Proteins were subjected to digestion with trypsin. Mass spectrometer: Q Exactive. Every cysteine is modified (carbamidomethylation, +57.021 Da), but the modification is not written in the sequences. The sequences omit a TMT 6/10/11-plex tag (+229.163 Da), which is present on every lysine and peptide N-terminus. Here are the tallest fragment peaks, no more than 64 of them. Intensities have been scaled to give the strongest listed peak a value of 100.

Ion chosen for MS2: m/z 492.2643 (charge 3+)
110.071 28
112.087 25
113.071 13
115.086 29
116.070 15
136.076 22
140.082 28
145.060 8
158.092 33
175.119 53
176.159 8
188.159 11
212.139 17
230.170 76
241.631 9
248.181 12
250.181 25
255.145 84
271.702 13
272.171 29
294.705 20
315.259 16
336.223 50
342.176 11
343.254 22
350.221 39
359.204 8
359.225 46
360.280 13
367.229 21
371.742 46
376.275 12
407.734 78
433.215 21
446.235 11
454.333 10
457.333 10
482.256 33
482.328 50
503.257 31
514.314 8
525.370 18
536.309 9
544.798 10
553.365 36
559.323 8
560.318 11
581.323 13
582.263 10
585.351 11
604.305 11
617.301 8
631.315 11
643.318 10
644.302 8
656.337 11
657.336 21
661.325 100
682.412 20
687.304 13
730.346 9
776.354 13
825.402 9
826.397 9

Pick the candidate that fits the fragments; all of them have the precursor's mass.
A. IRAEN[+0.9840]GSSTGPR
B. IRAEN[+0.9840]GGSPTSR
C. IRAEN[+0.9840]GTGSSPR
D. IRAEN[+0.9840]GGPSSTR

C, sequence IRAEN[+0.9840]GTGSSPR.

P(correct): 0.99
Interpreted peaks: 112.087 imm R-NH3, 145.060 int GS, 158.092 y1-NH3, 175.119 y1, 230.170 tag ion, 250.181 b2^2, 255.145 y2-NH3, 272.171 y2, 315.259 a1, 342.176 y3-NH3, 343.254 b1, 350.221 b4^2, 359.204 y3, 407.734 b5^2, 446.235 y4, 482.328 b2-NH3, 503.257 y5, 553.365 b3-NH3, 604.305 y6, 643.318 y7-H2O, 644.302 y7-NH3, 661.325 y7, 682.412 b4-NH3, 776.354 y8